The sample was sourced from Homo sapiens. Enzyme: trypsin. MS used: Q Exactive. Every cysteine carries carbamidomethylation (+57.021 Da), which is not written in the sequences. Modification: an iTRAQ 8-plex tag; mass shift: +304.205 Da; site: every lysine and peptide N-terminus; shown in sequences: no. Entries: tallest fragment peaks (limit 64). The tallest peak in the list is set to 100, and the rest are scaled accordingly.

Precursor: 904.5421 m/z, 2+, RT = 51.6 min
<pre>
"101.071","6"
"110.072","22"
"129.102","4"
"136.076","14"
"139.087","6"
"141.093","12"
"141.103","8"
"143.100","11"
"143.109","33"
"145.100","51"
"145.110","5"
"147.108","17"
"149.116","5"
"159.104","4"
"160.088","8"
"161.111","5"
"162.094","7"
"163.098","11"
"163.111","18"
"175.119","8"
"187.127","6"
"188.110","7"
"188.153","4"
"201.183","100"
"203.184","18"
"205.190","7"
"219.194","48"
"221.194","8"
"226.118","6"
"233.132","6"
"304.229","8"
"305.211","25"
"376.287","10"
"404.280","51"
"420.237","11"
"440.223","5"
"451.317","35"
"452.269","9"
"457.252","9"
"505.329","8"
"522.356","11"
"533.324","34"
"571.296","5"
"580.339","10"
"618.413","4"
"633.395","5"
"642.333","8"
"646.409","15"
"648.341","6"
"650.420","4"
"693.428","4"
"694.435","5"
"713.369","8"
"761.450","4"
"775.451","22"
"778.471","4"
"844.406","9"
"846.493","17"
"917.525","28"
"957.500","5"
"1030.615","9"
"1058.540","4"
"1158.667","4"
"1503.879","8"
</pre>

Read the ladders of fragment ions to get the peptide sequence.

A neutral mass of 1807.070 Da follows from the precursor at m/z 904.5421 with charge 2+.

y fragments, read from the C-terminus, starting with one water and one proton (19.018):
y1 451.317: +432.299 = K(+304.21)
y2 522.356: +71.039 = A
y3 650.420: +128.064 = Q
y4 778.471: +128.051 = Q
From the final y ion to the whole peptide (MH+): 1029.61 = a gap, not read here

b ions in order from the N-terminus, measured from a proton (1.007):
b1 404.280: +403.273 = V with the terminal +304.21
b2 533.324: +129.044 = E
b3 646.409: +113.085 = L/I
b4 775.451: +129.042 = E
b5 846.493: +71.042 = A
b6 917.525: +71.032 = A
b7 1030.615: +113.090 = L/I
b8 1158.667: +128.052 = Q
Last b ion to whole peptide (MH+, less water): 631.40 = a gap, not read here

The matched peptide reads VELEAALQQAK and has a calculated mass of 1807.066 Da. These steps cannot tell L from I.

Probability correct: 99%
Fragment annotation: immonium Q = 101.071, whole tag = 305.211, a1 = 376.287, b1 = 404.280, y1 = 451.317, a2 = 505.329, y2 = 522.356, b2 = 533.324, a3 = 618.413, y3-NH3 = 633.395, b3 = 646.409, y3 = 650.420, y4-NH3 = 761.450, b4 = 775.451, y4 = 778.471, b5 = 846.493, b6 = 917.525, b7 = 1030.615, b8 = 1158.667